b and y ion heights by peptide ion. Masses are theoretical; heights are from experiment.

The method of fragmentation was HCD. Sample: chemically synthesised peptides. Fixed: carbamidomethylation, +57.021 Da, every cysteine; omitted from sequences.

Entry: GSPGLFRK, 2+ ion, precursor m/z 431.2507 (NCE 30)
145.0608 6 b2
147.1128 23 y1
242.1135 1 b3
299.1350 2 b4
303.2139 1 y2
310.6976 3 y5 2+
358.1979 1 b7 2+
359.2239 100 y6 2+
402.7400 4 y7 2+
450.2823 8 y3
563.3664 6 y4
620.3879 34 y5
717.4406 19 y6

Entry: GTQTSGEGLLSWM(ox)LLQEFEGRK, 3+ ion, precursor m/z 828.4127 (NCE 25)
147.1128 12 y1
159.0764 15 b2
287.1350 14 b3
388.1827 10 b4
633.8292 9 y10 2+
726.8688 10 y11 2+
770.3848 56 y12 2+
826.9269 22 y13 2+
883.4689 12 y14 2+
911.9797 61 y15 2+
976.5009 13 y16 2+
1005.0117 74 y17 2+
1006.5316 16 y8
1048.5277 86 y18 2+
1099.0515 100 y19 2+

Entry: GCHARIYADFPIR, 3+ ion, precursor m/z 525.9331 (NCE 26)
175.1190 10 y1
193.1315 4 y3 2+
218.0594 13 b2
266.6657 2 y4 2+
288.2030 5 y2
291.6319 15 b5 2+
324.1792 1 y5 2+
348.1739 18 b6 2+
355.1183 8 b3
385.2558 25 y3
426.1554 3 b4
429.7056 28 b7 2+
441.2294 1 y7 2+
465.2242 21 b8 2+
522.7376 42 b9 2+
532.3242 44 y4
575.8220 12 y9 2+
582.2565 9 b5
596.2719 13 b10 2+
611.3406 50 y10 2+
644.7982 5 b11 2+
647.3511 24 y5
679.8701 100 y11 2+
695.3406 13 b6
701.3403 1 b12 2+
718.3882 24 y6
858.4039 3 b7
881.4516 9 y7
929.4410 2 b8
994.5356 2 y8
1044.4680 5 b9
1191.5364 3 b10